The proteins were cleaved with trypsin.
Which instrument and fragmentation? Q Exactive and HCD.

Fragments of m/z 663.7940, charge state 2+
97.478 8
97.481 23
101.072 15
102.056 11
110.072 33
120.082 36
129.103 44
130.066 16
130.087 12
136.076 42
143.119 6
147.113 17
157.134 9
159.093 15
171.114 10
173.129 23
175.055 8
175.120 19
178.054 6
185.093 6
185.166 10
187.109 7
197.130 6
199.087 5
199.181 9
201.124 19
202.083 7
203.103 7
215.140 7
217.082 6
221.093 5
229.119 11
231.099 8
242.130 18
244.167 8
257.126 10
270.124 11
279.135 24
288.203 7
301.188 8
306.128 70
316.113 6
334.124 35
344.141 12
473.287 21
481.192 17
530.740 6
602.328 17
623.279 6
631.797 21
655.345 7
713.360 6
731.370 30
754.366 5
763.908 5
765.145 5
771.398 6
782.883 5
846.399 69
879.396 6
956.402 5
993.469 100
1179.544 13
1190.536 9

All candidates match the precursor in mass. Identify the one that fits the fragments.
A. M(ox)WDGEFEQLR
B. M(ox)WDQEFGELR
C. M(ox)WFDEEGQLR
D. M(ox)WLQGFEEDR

Candidate C.

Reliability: 99%
Ions assigned: y1+ 175.12, y2+ 288.20, y4+ 473.29, y5+ 602.33, y6+ 731.37, y7+ 846.40, y8+ 993.47, y9+ 1179.54, b2+ 334.12, b3+ 481.19, y6-H2O+ 713.36, b2-CH4SO+ 270.12, b2-H2O+ 316.11, a2+ 306.13, precursor-CH4SO++ 631.80, imm(Q) 101.07, imm(E) 102.06, imm(F) 120.08, imm(W) 159.09